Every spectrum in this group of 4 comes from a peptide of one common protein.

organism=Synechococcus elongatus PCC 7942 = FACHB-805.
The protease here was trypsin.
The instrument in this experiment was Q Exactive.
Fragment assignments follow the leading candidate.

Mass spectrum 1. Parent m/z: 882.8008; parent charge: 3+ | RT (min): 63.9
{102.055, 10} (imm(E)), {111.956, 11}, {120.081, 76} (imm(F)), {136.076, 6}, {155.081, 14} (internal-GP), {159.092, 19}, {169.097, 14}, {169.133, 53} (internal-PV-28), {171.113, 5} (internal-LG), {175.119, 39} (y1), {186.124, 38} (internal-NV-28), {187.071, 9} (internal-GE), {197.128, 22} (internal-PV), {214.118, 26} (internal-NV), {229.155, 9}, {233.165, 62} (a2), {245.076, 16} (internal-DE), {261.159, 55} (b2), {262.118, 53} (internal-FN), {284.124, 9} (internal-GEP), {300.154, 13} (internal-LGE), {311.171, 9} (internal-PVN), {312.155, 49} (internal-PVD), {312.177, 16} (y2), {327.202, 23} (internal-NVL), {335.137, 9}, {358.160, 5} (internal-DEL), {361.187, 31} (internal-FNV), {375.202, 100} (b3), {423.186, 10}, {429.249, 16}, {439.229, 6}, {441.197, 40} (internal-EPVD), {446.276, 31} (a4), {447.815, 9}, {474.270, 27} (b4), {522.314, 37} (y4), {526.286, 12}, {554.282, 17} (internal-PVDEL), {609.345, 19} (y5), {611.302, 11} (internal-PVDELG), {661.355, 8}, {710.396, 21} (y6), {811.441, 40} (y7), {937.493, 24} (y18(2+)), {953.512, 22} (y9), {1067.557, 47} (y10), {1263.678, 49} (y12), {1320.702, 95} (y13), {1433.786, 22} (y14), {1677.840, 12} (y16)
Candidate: IFNVLGEPVDELGPVNAATTSPIHR
ID confidence: 0.99

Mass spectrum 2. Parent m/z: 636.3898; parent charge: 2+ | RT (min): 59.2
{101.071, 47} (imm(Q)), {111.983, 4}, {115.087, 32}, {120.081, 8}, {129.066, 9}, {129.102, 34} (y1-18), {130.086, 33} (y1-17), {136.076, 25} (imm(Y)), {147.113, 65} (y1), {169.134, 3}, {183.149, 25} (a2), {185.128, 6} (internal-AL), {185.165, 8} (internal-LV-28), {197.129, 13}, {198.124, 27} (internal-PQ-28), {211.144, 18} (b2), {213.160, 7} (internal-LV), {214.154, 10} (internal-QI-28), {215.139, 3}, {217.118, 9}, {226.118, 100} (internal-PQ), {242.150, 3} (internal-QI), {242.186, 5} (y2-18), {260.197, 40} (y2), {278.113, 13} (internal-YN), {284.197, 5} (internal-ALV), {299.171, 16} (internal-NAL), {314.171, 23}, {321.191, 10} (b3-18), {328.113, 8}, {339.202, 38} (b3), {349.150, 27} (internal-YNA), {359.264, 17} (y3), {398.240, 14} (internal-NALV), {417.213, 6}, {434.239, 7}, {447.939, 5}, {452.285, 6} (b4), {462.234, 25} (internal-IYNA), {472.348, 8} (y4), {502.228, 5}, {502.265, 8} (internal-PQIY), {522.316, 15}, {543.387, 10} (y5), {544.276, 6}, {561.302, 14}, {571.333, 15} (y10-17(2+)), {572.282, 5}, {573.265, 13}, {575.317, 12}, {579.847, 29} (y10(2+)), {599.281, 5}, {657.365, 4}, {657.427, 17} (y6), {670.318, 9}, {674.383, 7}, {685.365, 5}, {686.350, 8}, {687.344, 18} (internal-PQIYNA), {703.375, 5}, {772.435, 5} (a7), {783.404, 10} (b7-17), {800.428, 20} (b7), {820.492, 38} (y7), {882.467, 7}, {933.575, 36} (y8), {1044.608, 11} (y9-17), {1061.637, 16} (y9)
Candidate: LPQIYNALVIK
ID confidence: 0.99

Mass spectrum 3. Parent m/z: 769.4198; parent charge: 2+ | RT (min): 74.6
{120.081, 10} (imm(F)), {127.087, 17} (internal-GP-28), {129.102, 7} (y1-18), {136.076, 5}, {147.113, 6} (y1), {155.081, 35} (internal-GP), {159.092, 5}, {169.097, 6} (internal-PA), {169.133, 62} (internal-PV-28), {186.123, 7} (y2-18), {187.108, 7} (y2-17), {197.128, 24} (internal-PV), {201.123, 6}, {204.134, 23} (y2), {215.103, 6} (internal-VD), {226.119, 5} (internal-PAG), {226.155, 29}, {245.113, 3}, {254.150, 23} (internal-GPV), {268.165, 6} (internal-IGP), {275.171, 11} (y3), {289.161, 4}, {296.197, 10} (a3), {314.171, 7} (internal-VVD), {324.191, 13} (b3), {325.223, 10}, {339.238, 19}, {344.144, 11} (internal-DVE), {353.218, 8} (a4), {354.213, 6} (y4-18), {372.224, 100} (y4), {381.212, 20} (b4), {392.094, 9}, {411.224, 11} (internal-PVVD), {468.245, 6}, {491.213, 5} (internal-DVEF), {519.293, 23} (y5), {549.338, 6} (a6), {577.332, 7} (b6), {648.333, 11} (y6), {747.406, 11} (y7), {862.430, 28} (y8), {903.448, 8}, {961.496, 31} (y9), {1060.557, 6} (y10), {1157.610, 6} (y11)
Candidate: [Gln->pyro-Glu]-QVIGPVVDVEFPAGK
ID confidence: 0.99

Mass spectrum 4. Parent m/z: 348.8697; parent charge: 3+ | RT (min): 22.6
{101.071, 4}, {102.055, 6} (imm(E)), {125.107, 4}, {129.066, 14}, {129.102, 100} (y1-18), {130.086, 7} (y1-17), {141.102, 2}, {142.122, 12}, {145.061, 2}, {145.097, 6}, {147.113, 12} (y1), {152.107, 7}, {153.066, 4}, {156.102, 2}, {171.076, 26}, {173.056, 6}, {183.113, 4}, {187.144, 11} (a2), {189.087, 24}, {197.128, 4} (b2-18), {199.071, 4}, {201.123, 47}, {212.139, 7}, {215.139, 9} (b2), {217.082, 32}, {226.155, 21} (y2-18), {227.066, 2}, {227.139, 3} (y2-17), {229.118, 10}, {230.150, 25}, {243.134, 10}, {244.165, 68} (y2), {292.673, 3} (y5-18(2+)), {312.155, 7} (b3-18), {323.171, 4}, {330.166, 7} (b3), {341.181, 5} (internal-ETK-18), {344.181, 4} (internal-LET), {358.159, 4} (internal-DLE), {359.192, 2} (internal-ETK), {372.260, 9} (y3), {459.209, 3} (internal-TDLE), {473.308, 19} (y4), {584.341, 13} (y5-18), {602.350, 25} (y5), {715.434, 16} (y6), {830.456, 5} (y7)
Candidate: LTDLETKPK
ID confidence: 0.99

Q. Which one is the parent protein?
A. ATP synthase subunit beta (atpD, Q31KS4).

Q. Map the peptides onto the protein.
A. QVIGPVVDVEFPAGK (15-29), LPQIYNALVIK (30-40), IFNVLGEPVDELGPVNAATTSPIHR (100-124), LTDLETKPK (129-137).

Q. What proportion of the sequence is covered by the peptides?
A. 60 of 484 residues (12%).